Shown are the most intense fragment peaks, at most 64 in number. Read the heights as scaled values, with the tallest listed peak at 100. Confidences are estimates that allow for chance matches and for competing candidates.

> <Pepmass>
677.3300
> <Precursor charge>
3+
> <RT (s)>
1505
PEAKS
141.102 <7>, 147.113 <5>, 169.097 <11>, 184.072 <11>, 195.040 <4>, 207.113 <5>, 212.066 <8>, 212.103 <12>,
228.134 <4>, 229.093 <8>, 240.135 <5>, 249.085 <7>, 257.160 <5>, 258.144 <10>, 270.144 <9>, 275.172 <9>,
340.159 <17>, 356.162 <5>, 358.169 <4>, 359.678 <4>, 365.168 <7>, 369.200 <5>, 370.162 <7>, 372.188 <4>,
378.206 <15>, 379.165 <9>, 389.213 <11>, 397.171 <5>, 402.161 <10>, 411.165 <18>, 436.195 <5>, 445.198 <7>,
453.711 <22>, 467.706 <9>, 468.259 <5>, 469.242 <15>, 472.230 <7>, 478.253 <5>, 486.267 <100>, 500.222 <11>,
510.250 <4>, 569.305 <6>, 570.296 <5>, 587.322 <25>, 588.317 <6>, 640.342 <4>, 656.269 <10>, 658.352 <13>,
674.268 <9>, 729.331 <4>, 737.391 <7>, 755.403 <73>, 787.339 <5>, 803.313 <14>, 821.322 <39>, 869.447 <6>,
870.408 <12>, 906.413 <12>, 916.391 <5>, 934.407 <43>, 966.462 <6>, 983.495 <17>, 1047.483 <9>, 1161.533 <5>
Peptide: FSQHSSM[Oxidation]LINNPATPNQK, probability 99%
PTMs: oxidation on M7
Theoretical neutral mass: 2028.9687 Da
Bond coverage: 11 of 17
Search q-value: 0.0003
From protein: GTPase-activating protein BEM2/IPL2 (BEM2, P39960)
Location: 1025-1042
Organism: Saccharomyces cerevisiae
Residues whose order the peaks leave open: F1-H4, S5-M7, A13-T14
Marked peaks: 486.267 -> y4 | 755.403 -> y7 | 934.407 -> b8 | 821.322 -> b7 | 411.165 -> b7^2 | 983.495 -> y9 | 340.159 -> int(PNQ) | 469.242 -> y4-NH3 | 378.206 -> y7^2 | 803.313 -> b7-H2O | 658.352 -> y6 | 906.413 -> a8 | 212.103 -> int(NP) | 870.408 -> b8-CH4SO | 389.213 -> y3 | 169.097 -> int(PA) | 500.222 -> b4 | 258.144 -> y2-NH3 | 402.161 -> b7-H2O^2 | 275.172 -> y2 | 1047.483 -> b9 | 270.144 -> int(PAT) | 467.706 -> b8^2 | 229.093 -> int(NN) | 472.230 -> a4 | 141.102 -> int(PA-CO) | 737.391 -> y7-H2O | 569.305 -> y5-H2O | 869.447 -> y8 | 966.462 -> y9-NH3 | 369.200 -> y7-H2O^2 | 468.259 -> y4-H2O | 257.160 -> y2-H2O | 916.391 -> b8-H2O | 1161.533 -> b10 | 147.113 -> y1 | 207.113 -> a2 | 372.188 -> y3-NH3 | 228.134 -> int(IN) | 640.342 -> y6-H2O

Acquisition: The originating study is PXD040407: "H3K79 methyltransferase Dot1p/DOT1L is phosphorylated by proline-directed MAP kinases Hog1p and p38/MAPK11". Organism: Saccharomyces cerevisiae. The study maps sites on the H3K79 methyltransferase Dot1p that are phosphorylated by the MAP kinase Hog1p, using in vitro kinase assays with dead-kinase controls (Hog1p-K52R, Hog1p-D144A) to rule out co-purified kinases. This entry holds one run: Dot1p purified from a yeast hog1 slt2 double-knockout strain. Sample conditions: material: purified Dot1p protein (gel band). Peptides were generated by digestion with trypsin. Spectra from Q Exactive HF.